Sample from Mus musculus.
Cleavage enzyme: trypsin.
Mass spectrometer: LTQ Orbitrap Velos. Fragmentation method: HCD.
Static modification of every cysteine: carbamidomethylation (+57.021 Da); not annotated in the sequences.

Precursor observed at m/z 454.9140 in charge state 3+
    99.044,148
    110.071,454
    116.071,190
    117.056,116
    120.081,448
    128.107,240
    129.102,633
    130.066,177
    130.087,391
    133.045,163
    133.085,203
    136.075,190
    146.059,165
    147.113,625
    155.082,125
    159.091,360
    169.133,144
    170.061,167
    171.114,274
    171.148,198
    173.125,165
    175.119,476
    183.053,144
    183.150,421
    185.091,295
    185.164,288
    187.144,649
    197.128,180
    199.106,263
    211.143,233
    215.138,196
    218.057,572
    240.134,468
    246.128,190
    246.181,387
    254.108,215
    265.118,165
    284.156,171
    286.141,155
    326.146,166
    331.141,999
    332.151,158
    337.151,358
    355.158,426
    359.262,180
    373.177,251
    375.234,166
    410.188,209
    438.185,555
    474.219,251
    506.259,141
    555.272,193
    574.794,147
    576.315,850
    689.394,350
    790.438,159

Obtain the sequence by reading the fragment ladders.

Precursor (3+) at m/z 454.9140: neutral mass 1361.720 Da.

The y ions, taken from the C-terminus, build up from water plus a proton (19.018):
y1 147.113: +128.095 = K
y2 246.181: +99.068 = V
y3 359.262: +113.081 = L/I
y5 576.315: +217.053 = a gap that may be C(+57.02) + G (this step gives no order)
y6 689.394: +113.079 = L/I
y7 790.438: +101.044 = T
From the last y ion to the whole peptide (MH+): 572.29 = residues left unassigned

b ladder, starting at 1.007 for a proton, read from the N-terminus:
b2 199.106: +198.099 = a gap that may be P + T (this step gives no order)
b3 286.141: +87.035 = S
b4 373.177: +87.036 = S
b5 474.219: +101.042 = T

Given the precursor mass, the b ion at 474.219 and the y ion at 790.438 break bonds that are 99.08 apart: V

So far the sequence reads [198.099]SSTVTL[217.053]LVK, with masses in place of the unread parts. Leu and Ile weigh the same, so both are written L.

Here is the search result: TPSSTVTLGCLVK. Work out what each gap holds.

TP accounts for the 198.099 gap (calc. 198.100).
GC(+57.02) accounts for the 217.053 gap (calc. 217.052).
The whole peptide comes to 1361.722 Da, against 1361.720 measured.

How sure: 99%
Ion assignments:
| m/z | ion |
|---|---|
| 129.102 | y1-H2O |
| 130.087 | y1-NH3 |
| 147.113 | y1 |
| 171.114 | a2 |
| 199.106 | b2 |
| 246.181 | y2 |
| 286.141 | b3 |
| 331.141 | int. LGC |
| 355.158 | b4-H2O |
| 359.262 | y3 |
| 373.177 | b4 |
| 474.219 | b5 |
| 555.272 | b6-H2O |
| 576.315 | y5 |
| 689.394 | y6 |
| 790.438 | y7 |